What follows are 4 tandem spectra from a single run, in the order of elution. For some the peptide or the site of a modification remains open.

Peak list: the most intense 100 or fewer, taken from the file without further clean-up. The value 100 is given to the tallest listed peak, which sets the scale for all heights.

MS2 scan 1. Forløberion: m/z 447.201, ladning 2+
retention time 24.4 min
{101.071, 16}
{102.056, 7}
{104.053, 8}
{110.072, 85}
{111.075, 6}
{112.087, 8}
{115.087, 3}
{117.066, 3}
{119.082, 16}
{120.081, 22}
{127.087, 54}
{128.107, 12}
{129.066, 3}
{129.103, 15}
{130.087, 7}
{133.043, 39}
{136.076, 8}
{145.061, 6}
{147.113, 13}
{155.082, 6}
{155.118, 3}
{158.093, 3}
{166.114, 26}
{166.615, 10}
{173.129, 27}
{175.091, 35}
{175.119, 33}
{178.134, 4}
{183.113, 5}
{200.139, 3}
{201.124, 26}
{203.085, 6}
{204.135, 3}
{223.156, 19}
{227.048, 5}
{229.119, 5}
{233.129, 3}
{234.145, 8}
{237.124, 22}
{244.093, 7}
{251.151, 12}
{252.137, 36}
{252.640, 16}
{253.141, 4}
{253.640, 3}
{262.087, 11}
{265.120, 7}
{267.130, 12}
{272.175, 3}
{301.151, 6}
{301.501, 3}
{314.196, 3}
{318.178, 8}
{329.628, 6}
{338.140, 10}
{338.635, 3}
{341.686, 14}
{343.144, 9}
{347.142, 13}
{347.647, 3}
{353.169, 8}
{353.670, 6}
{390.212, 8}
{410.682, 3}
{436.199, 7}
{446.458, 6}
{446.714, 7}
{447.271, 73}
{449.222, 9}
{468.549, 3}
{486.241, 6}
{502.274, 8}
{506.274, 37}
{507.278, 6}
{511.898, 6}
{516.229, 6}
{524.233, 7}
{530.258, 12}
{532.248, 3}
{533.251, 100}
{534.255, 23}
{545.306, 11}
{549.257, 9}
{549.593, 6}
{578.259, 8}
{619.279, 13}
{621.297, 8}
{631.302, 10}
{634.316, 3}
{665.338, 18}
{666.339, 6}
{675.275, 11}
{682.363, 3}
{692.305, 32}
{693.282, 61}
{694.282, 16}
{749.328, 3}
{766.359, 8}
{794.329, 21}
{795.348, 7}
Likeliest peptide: VTC(+57.02)PTC(+57.02)R, probability 85%
Mods: carbamidomethylation on C3 and carbamidomethylation on C6; Observed mass: 892.387 Da; Residues whose order the peaks leave open: T5-C6
Peak identities: 175.119: y1, 436.199: y3, 533.251: y4, 267.130: y4++, 693.282: y5, 347.142: y5++, 794.329: y6, 201.124: b2, 158.093: y1-NH3, 516.229: y4-NH3, 675.275: y5-H2O, 338.140: y5-H2O++, 338.635: y5-NH3++, 183.113: b2-H2O, 343.144: b3-H2O, 173.129: a2, 112.087: imm. R-NH3, 133.043: imm. C(cam), 347.647: y5++ isotope, 534.255: y4 isotope, 694.282: y5 isotope

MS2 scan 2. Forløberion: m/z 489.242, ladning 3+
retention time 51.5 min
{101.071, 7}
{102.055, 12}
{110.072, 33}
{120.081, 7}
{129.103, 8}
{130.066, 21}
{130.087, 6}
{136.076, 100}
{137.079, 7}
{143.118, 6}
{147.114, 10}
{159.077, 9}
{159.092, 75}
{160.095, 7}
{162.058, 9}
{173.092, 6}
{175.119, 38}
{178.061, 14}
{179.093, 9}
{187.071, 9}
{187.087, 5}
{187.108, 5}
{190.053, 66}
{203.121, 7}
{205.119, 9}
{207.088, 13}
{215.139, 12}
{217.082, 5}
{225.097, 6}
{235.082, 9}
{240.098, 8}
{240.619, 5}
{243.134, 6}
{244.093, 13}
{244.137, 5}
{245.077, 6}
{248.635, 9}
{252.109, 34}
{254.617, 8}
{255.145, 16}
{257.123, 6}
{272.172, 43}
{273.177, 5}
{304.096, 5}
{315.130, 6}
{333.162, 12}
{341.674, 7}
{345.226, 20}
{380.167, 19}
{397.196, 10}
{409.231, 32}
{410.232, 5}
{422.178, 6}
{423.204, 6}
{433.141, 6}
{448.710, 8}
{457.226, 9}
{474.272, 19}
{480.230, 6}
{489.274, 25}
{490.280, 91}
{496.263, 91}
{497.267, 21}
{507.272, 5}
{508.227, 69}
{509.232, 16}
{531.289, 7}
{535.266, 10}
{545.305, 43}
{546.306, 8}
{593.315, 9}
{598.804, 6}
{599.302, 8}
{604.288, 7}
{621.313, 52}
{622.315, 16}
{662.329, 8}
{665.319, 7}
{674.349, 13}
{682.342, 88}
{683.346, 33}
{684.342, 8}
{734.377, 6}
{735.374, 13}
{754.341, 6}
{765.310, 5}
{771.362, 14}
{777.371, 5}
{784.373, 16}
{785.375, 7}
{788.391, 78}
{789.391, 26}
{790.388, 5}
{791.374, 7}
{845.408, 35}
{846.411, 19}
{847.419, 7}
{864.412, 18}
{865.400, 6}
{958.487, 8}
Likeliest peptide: MGFATLYWSHPR, probability 25%; MGFATLWYSHPR, probability 10%
Observed mass: 1464.704 Da
Peak identities (first sequence): 175.119: y1, 272.172: y2, 409.231: y3, 205.119: y3++, 496.263: y4, 248.635: y4++, 682.342: y5, 341.674: y5++, 845.408: y6, 423.204: y6++, 958.487: y7, 508.227: b5, 621.313: b6, 784.373: b7, 255.145: y2-NH3, 665.319: y5-NH3, 333.162: y5-NH3++, 480.230: a5, 593.315: a6, 173.092: internal AT, 207.088: internal SH-H2O, 215.139: internal TL, 225.097: internal SH, 110.072: imm. H, 120.081: imm. F, 136.076: imm. Y, 159.092: imm. W, 137.079: imm. Y isotope, 160.095: imm. W isotope, 273.177: y2 isotope, 410.232: y3 isotope, 497.267: y4 isotope, 509.232: b5 isotope, 622.315: b6 isotope, 683.346: y5 isotope, 785.375: b7 isotope, 846.411: y6 isotope, 847.419: y6 2nd isotope

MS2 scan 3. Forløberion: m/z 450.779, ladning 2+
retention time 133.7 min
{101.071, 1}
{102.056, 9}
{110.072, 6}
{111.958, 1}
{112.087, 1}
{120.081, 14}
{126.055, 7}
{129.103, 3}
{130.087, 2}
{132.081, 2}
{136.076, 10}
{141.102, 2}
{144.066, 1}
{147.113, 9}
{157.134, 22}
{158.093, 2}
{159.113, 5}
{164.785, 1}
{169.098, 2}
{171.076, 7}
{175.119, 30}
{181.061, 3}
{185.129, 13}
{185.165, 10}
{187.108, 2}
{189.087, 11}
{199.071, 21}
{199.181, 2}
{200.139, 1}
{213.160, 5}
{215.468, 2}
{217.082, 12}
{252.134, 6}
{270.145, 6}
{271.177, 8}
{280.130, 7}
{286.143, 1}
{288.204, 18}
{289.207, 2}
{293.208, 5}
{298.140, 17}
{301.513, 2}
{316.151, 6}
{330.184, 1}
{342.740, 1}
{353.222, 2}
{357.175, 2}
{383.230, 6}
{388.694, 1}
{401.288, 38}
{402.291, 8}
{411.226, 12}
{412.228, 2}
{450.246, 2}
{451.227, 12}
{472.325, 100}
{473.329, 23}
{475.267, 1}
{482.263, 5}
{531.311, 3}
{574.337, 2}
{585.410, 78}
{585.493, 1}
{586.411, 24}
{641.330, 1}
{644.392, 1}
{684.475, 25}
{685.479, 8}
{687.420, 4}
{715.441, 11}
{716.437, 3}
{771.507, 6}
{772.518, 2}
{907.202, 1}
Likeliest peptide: ESVLAILR, probability 98%
Mods: none; Observed mass: 899.543 Da; Residues whose order the peaks leave open: none
Peak identities: 175.119: y1, 288.204: y2, 401.288: y3, 472.325: y4, 585.410: y5, 293.208: y5++, 684.475: y6, 342.740: y6++, 771.507: y7, 217.082: b2, 316.151: b3, 158.093: y1-NH3, 271.177: y2-NH3, 199.071: b2-H2O, 298.140: b3-H2O, 411.226: b4-H2O, 482.263: b5-H2O, 102.056: a1, 189.087: a2, 157.134: internal LA-CO, 159.113: internal SV-CO, 169.098: internal SV-H2O, 185.129: internal LA, 185.165: internal VL-CO, 187.108: internal SV, 213.160: internal VL, 112.087: imm. R-NH3, 289.207: y2 isotope, 402.291: y3 isotope, 412.228: b4-H2O isotope, 473.329: y4 isotope, 586.411: y5 isotope, 685.479: y6 isotope

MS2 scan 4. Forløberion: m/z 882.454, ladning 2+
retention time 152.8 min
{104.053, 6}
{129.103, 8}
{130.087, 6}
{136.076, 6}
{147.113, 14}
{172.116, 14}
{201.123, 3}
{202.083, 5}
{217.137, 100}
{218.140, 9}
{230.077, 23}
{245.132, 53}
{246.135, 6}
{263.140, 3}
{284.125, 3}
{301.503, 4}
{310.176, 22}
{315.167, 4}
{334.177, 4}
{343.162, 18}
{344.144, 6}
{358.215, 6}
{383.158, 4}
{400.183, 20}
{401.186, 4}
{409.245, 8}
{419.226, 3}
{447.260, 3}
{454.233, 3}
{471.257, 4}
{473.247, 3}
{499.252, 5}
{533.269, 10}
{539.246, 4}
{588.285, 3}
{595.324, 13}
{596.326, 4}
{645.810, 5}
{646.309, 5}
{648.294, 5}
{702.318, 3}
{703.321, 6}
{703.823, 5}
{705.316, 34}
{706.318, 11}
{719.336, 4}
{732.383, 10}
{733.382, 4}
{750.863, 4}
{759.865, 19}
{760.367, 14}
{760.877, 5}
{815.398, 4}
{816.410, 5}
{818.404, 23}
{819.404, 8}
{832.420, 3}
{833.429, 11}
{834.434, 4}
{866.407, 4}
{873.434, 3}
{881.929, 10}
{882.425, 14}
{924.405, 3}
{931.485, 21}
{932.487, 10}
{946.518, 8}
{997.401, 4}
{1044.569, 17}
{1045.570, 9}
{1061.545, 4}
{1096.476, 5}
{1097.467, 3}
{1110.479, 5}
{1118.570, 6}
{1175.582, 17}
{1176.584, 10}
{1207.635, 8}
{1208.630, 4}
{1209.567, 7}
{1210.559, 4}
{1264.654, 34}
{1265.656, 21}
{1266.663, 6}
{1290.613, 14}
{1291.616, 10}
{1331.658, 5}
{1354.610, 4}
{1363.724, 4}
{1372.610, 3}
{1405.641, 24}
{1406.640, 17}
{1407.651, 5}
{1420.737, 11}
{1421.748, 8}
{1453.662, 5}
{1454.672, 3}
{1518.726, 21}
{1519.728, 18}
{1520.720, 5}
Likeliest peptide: no reliable match
Observed mass: 1762.893 Da

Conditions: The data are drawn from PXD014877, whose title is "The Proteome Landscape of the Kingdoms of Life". A survey of the proteomes of about 100 taxonomically diverse organisms from all kingdoms of life (bacteria, archaea, protists, fungi, plants, animals), measured with one standardized workflow using a microstructured chromatography column. Eukaryotic digests were split into 8 high-pH reversed-phase fractions, while prokaryotes were measured as single runs. The data are used to compare proteome composition across species and to train peptide property prediction. Enzyme used for proteolysis: trypsin. Measured on Q Exactive (HCD).